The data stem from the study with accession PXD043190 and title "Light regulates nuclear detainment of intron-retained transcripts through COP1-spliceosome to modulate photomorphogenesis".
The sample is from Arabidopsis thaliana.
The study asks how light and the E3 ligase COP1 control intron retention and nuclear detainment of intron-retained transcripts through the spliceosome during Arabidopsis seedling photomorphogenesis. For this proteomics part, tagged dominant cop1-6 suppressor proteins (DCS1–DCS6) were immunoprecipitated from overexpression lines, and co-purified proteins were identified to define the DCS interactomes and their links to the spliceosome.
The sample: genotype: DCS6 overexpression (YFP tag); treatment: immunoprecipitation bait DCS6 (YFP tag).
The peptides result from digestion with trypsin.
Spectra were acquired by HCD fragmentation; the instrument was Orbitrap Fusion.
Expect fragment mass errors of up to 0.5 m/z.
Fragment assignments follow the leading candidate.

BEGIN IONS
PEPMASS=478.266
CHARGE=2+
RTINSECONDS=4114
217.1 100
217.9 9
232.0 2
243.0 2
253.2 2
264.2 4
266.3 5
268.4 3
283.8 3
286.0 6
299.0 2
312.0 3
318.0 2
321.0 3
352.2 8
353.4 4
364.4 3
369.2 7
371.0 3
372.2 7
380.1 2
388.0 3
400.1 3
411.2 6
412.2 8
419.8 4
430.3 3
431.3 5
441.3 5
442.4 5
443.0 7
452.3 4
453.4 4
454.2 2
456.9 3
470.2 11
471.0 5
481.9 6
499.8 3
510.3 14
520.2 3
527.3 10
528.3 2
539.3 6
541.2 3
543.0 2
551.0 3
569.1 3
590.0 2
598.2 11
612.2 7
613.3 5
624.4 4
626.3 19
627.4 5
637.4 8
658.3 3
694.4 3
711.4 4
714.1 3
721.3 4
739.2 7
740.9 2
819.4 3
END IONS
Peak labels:
217.1  y2 +PT
470.2  b4
626.3  b6 +VG
369.2  y4-18
452.3  b4-18
598.2  a6
471.0  b4 M+1
627.4  b6 M+1
Sequence: VPSWVGIPT [98%]
Modifications: none
Chemical formula: C46H70N10O12
Explained intensity: 40%
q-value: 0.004
Measured neutral mass: 954.517 Da
Residues whose order the peaks leave open: V1-W4, V5-G6, P8-T9